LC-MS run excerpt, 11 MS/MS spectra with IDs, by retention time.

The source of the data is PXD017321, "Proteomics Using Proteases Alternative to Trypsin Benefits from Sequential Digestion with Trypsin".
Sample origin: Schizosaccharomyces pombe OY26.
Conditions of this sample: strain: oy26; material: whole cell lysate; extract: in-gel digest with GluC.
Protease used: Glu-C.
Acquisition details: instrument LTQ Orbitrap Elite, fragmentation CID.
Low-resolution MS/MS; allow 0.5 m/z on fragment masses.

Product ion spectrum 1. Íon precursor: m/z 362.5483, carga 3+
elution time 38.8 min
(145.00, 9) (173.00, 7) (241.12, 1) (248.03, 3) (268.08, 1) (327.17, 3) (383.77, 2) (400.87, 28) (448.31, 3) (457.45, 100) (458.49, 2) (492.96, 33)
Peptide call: TALPARKTVE - probable
Modified residues: none
Theoretical neutral mass: 1084.6241 Da
Precursor error: -0.9 ppm
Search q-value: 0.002
Observed mass: 1084.623 Da
Marked peaks:
a2 145.00
b2 173.00
y7²⁺ 400.87
y8-H2O²⁺ 448.31
y8²⁺ 457.45
y9²⁺ 492.96

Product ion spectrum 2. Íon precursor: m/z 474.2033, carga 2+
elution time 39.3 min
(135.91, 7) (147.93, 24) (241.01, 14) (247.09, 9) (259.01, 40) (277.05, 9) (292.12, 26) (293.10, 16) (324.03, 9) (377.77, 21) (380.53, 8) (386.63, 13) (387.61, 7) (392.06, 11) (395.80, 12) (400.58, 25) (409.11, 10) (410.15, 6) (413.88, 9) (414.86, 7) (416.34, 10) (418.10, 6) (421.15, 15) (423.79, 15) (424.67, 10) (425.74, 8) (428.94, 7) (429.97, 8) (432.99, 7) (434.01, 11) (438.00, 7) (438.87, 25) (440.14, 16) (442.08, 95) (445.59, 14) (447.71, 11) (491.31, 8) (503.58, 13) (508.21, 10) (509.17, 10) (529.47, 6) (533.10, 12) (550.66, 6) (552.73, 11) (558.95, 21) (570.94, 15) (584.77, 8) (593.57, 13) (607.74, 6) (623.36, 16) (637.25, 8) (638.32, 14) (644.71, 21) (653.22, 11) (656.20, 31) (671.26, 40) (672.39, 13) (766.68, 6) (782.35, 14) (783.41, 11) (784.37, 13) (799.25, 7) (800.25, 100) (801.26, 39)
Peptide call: YKESYEE - secure
Modified residues: none
Theoretical neutral mass: 946.3920 Da
Precursor error: +0.1 ppm
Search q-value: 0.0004
Organism: Schizosaccharomyces pombe
Observed mass: 946.392 Da
Marked peaks:
y1 147.93
y2-H2O 259.01
y2 277.05
b2 292.12
b3 421.15
y3 440.14
b4 508.21
b5-H2O 653.22
y5 656.20
b5 671.26
b5 M+1 672.39
b6-H2O 782.35
y6 784.37
b6 800.25
b6 M+1 801.26

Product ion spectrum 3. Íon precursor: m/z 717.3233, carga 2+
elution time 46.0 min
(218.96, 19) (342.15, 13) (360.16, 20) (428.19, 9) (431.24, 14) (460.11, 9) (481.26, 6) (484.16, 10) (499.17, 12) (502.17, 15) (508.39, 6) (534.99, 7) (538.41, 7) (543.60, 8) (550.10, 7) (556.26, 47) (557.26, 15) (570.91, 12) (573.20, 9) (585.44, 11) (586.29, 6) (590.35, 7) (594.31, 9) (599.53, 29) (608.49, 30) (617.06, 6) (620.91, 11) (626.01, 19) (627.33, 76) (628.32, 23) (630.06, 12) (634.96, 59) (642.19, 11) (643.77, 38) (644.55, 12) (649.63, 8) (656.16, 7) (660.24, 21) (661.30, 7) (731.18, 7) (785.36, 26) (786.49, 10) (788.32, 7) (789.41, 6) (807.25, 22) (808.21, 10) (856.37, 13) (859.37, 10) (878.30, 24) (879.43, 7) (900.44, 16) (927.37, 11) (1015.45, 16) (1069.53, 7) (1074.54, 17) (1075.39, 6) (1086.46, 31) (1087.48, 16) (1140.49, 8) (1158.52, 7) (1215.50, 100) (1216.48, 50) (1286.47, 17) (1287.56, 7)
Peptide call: KSGSPVASADDAEAE - secure
Modified residues: none
Theoretical neutral mass: 1432.6318 Da
Precursor error: +0.2 ppm
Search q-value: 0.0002
Organism: Schizosaccharomyces pombe
Observed mass: 1432.632 Da
Marked peaks:
y2 218.96
b4-H2O 342.15
b4 360.16
b11²⁺ 508.39
b6-H2O 538.41
b6 556.26
b6 M+1 557.26
b7 627.33
b7 M+1 628.32
b14²⁺ 643.77
b9 785.36
b9 M+1 786.49
y8 807.25
y8 M+1 808.21
y9 878.30
y9 M+1 879.43
b10 900.44
b11 1015.45
b12-NH3 1069.53
y11 1074.54
y11 M+1 1075.39
b12 1086.46
b12 M+1 1087.48
b13 1215.50
b13 M+1 1216.48
b14 1286.47

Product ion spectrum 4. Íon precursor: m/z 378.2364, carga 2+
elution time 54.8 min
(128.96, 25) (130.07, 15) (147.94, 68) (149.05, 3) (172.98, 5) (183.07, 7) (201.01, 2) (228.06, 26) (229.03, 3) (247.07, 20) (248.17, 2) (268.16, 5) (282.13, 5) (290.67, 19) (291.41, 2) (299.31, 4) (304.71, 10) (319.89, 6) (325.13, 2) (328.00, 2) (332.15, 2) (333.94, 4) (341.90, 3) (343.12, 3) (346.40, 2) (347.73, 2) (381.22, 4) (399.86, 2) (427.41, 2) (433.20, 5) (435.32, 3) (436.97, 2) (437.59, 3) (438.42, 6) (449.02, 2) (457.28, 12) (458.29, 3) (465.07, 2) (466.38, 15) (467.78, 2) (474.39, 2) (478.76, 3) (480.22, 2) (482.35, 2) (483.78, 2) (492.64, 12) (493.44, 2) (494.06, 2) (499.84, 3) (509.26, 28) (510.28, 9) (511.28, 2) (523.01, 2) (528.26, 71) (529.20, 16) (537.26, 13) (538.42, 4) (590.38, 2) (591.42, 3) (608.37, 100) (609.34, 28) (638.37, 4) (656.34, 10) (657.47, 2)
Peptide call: VKAPLVE - secure
Modified residues: none
Theoretical neutral mass: 754.4589 Da
Precursor error: -0.9 ppm
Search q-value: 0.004
Organism: Schizosaccharomyces pombe
Observed mass: 754.458 Da
Marked peaks:
y1 147.94
b2 228.06
y2 247.07
b3-NH3 282.13
b6²⁺ 304.71
y4 457.28
y4 M+1 458.29
b5 509.26
y5 528.26
y5 M+1 529.20
b6-H2O 590.38
b6-NH3 591.42
b6 608.37
b6 M+1 609.34
y6-H2O 638.37
y6 656.34
y6 M+1 657.47

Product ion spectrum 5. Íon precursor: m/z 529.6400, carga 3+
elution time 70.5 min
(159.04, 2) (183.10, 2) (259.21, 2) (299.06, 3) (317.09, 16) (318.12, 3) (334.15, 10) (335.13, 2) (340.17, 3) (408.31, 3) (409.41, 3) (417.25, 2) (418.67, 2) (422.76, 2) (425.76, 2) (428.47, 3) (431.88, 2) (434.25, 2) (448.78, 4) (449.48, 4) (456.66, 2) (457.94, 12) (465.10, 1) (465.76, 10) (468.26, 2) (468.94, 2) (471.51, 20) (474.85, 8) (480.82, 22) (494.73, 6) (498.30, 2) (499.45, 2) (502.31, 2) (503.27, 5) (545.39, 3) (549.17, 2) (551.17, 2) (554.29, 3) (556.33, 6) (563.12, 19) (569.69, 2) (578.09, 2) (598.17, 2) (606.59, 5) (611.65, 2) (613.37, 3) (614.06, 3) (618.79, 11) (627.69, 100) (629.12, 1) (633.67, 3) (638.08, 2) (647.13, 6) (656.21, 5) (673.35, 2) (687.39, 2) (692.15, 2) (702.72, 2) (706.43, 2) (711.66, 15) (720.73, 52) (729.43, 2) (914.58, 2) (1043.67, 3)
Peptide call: RIFKAAKVPIEWE - secure
Modified residues: none
Theoretical neutral mass: 1585.8980 Da
Precursor error: +0.1 ppm
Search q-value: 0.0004
Organism: Schizosaccharomyces pombe
Observed mass: 1585.898 Da
Marked peaks:
y2-NH3 317.09
y2 334.15
b7²⁺ 408.31
b3 417.25
b8²⁺ 457.94
b12³⁺ 480.82
b4 545.39
b10²⁺ 563.12
b11-H2O²⁺ or b11-NH3²⁺ 618.79
b11²⁺ 627.69
y5 673.35
b6 687.39
b12-H2O²⁺ 711.66
b12²⁺ 720.73
b8 914.58

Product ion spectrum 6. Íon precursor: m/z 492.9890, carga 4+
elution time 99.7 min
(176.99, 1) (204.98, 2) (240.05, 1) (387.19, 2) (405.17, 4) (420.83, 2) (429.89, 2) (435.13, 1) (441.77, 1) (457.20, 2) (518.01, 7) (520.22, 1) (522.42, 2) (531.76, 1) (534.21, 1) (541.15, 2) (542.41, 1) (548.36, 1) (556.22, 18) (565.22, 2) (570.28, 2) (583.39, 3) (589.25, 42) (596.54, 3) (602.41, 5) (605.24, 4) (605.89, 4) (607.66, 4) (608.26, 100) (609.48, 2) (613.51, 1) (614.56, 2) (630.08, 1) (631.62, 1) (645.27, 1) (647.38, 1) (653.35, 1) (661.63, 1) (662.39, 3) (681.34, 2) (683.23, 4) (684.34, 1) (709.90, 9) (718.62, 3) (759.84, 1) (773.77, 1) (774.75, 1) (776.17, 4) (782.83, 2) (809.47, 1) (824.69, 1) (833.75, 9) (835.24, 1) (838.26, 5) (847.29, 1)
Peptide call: FGVDDLIKNFHYDEKE - secure
Modified residues: none
Theoretical neutral mass: 1967.9265 Da
Precursor error: +0.2 ppm
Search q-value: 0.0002
Organism: Schizosaccharomyces pombe
Observed mass: 1967.927 Da
Marked peaks:
b2 204.98
y3-H2O 387.19
y3 405.17
y13³⁺ 556.22
y14³⁺ 589.25
y9²⁺ 605.24
y15³⁺ or b15³⁺ 608.26
y5 683.23
y5 M+1 684.34
y11²⁺ 718.62
y12²⁺ 776.17
y13²⁺ 833.75

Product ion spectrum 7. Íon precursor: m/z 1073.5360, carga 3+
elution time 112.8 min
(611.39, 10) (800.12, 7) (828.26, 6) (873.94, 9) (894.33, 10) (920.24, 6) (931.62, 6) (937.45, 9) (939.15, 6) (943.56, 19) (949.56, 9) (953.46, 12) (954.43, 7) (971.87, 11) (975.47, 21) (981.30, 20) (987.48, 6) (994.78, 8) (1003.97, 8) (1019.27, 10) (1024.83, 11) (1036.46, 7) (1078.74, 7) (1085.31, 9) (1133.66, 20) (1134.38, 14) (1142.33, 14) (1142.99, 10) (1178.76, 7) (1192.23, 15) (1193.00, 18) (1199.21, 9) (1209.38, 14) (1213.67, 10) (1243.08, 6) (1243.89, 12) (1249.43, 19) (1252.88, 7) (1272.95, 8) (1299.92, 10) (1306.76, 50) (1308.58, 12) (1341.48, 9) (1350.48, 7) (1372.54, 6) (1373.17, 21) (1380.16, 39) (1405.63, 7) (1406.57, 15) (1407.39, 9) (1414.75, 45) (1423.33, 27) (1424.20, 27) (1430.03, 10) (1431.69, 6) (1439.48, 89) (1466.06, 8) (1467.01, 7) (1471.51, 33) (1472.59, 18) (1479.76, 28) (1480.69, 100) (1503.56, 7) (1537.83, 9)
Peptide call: TIKPPMNGNPYGPNPSDFLSRVNNFSIIE - probable
Modified residues: none
Theoretical neutral mass: 3217.5866 Da
Precursor error: -0.1 ppm
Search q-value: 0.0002
Organism: Schizosaccharomyces pombe
Observed mass: 3217.586 Da
Marked peaks:
b9 953.46
b9 M+1 954.43
y17²⁺ 975.47
b28³⁺ 1024.83
y19²⁺ 1085.31
y20²⁺ or b21-H2O²⁺ 1133.66
b21²⁺ 1142.99
y10 1178.76
b22²⁺ 1192.23
b11 1213.67
b23²⁺ 1249.43
y24²⁺ 1341.48
b25²⁺ 1380.16
b26²⁺ 1423.33
b27²⁺ 1479.76

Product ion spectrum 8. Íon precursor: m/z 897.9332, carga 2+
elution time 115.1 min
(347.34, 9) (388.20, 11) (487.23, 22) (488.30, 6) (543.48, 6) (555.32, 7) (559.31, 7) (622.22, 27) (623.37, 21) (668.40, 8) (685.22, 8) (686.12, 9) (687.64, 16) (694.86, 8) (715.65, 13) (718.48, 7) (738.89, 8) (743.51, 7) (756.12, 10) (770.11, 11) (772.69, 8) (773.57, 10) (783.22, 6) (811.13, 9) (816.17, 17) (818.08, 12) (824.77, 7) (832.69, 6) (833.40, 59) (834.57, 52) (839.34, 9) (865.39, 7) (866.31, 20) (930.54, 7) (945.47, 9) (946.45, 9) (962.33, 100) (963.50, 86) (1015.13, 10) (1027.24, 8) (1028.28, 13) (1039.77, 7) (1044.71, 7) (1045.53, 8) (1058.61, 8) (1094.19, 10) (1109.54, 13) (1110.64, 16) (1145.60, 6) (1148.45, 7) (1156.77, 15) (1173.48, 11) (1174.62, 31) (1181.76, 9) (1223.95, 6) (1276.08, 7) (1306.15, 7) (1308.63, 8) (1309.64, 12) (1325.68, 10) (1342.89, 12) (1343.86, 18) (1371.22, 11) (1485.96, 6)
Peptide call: [Gln->pyro-Glu]-QYLVKAFPNEPVDYE - secure
Modified residues: cyclisation to pyroglutamate on the N-terminus
Theoretical neutral mass: 1793.8512 Da
Precursor error: +0.4 ppm
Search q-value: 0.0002
Organism: Schizosaccharomyces pombe
Observed mass: 1793.852 Da
Marked peaks:
b3 388.20
b4 487.23
b4 M+1 488.30
y5 622.22
b6-H2O 668.40
b7 833.40
y7 865.39
b8 930.54
y8 962.33
y9 1109.54
a10 1145.60
b10 1173.48
y11 1308.63

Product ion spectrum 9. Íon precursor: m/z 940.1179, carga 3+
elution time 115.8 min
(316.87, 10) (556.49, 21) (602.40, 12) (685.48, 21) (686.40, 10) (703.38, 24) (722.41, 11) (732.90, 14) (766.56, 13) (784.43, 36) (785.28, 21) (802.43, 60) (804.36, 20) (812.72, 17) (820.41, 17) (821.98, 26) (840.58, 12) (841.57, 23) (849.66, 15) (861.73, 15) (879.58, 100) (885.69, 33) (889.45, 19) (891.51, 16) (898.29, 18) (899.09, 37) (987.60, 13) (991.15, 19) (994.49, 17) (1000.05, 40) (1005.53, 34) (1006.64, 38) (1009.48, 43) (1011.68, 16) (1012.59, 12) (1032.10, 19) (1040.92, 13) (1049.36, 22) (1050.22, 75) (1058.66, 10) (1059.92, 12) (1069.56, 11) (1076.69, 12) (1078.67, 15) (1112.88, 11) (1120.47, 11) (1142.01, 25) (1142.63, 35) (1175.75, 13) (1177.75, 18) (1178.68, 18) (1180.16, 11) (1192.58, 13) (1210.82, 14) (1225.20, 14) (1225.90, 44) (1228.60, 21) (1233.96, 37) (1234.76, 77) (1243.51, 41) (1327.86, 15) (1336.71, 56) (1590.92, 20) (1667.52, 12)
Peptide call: VTDSAAGTVDPTILDNATAGQVGQTTWE - probable
Modified residues: none
Theoretical neutral mass: 2817.3305 Da
Precursor error: +0.5 ppm
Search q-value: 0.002
Organism: Schizosaccharomyces pombe
Observed mass: 2817.332 Da
Marked peaks:
b7 602.40
b8-H2O 685.48
b8-H2O M+1 686.40
b8 703.38
b9-H2O 784.43
b9-H2O M+1 785.28
b9 802.43
b17-H2O²⁺ 812.72
y7 820.41
a10 889.45
b21-H2O²⁺ 991.15
b21²⁺ 1000.05
y9 1005.53
y10 1076.69
b24²⁺ 1142.01
y11 1177.75
b25²⁺ 1192.58
b13 1228.60
b26²⁺ 1243.51
y15 1590.92

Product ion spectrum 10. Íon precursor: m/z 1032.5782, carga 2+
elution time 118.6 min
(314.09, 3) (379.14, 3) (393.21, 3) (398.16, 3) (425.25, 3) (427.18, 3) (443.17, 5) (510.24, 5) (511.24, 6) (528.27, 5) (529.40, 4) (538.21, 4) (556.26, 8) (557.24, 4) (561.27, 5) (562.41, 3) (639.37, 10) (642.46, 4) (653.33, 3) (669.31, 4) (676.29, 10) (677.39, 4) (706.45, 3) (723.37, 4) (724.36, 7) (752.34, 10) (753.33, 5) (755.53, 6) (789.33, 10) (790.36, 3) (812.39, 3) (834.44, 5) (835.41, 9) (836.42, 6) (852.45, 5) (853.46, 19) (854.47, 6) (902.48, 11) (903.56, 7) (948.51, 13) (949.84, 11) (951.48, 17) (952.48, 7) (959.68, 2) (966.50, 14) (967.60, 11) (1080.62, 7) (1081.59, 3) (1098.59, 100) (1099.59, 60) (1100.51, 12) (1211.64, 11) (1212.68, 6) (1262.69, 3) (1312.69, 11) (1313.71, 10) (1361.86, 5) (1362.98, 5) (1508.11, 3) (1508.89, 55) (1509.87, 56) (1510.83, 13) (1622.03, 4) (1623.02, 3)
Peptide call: LEAELPVTIPVIIDGKEVE - secure
Modified residues: none
Theoretical neutral mass: 2063.1402 Da
Precursor error: +0.8 ppm
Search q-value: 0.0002
Organism: Schizosaccharomyces pombe
Observed mass: 2063.142 Da
Marked peaks:
b3 314.09
b4-H2O 425.25
b4 443.17
a5 528.27
b5-H2O 538.21
b5 556.26
b5 M+1 557.24
y5 561.27
b6 653.33
y6 676.29
y6 M+1 677.39
y13²⁺ 706.45
a7 724.36
b7 752.34
b7 M+1 753.33
y7 789.33
y7 M+1 790.36
b8-H2O 835.41
b8-H2O M+1 836.42
b8 853.46
b8 M+1 854.47
y8 902.48
y8 M+1 903.56
b9-H2O 948.51
b9 966.50
y10-H2O 1080.62
y10 1098.59
y10 M+1 1099.59
y11 1211.64
y11 M+1 1212.68
y12 1312.69
y12 M+1 1313.71
y14 1508.89
y14 M+1 1509.87
y15 1622.03
y15 M+1 1623.02

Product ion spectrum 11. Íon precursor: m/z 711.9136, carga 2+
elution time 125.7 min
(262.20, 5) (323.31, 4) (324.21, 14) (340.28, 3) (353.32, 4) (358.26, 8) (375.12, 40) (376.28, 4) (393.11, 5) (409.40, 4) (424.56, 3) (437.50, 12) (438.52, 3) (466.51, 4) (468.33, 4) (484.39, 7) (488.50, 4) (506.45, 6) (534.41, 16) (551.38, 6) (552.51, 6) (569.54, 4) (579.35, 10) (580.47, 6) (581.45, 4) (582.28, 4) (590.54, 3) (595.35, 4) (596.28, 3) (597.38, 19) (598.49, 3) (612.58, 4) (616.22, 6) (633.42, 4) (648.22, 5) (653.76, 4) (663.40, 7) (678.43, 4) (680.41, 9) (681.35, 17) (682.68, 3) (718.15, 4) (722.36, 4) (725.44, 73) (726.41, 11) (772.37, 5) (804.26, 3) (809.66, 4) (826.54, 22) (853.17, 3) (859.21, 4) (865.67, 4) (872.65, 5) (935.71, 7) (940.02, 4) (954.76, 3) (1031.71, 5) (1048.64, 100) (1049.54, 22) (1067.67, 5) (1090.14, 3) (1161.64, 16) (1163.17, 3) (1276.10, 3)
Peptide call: LLEQLQPLILNE - secure
Modified residues: none
Theoretical neutral mass: 1421.8130 Da
Precursor error: -0.2 ppm
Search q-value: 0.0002
Organism: Schizosaccharomyces pombe
Observed mass: 1421.813 Da
Marked peaks:
y2 262.20
y3-NH3 358.26
y3 375.12
y3 M+1 376.28
b4 484.39
b5-H2O 579.35
b5 597.38
b5 M+1 598.49
y6-H2O 680.41
y6-NH3 681.35
b6 725.44
b6 M+1 726.41
y7 826.54
b8 935.71
b9-NH3 1031.71
b9 1048.64
b9 M+1 1049.54
y9 1067.67
b10 1161.64